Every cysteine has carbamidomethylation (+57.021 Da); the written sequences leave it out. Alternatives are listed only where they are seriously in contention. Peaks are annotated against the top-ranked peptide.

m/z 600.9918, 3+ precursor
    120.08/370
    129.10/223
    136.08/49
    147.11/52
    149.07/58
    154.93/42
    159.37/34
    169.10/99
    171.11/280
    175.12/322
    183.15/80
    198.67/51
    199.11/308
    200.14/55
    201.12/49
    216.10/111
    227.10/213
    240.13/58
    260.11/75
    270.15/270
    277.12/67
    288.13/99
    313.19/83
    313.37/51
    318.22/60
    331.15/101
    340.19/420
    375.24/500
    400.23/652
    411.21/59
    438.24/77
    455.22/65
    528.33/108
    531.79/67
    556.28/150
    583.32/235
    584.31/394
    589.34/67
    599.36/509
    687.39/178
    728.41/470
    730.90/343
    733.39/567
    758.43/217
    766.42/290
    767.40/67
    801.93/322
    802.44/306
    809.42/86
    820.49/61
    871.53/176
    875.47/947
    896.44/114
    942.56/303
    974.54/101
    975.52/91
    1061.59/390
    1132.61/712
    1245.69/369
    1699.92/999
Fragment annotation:
175.12,y1 +R
400.23,y3 +PQ
528.33,y4 +K
599.36,y5 +A
728.41,y6 +E
875.47,y7 +F
438.24,y7++
974.54,y8 +V
1132.61,y10 +AS
1245.69,y11 +I
687.39,y12++ +Q
730.90,y13++ +S
766.42,y14++ +A
801.93,y15++ +A
1699.92,y16 +P
199.11,b2 +TP
270.15,b3 +A
556.28,b6 +ASQ
809.42,b9-H2O
171.11,a2
169.10,internal-PA
200.14,internal-AK
216.10,internal-SQ
240.13,internal-PAA
277.12,internal-FE
313.19,internal-QIA
120.08,Imm-F
Peptide: TPAASQIASVFEAKPQR
How sure: 0.99
Chemical formula: C79H129N23O25 | Calculated mass: 1799.9530 Da | Precursor mass error: +0.3 ppm | Intensity explained: 61% | Protein: Uncharacterized protein LOC113506337 isoform X1 (LOC113506337, A0A7E5WXF5) | Organism: Trichoplusia ni | Neutral mass: 1799.954 Da

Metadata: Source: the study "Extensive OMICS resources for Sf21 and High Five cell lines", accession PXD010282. Species in the dataset: Spodoptera frugiperda and Trichoplusia ni. The sample: strain: High Five; material: cells; extract: tryptic peptides, high pH reversed-phase prefractionated; method: MaxQuant Andromeda peak list, HCD FTMS. Proteins were proteolysed with trypsin. These are deconvoluted peaks, so an ion of higher charge, the precursor included, can appear at its 1+ m/z.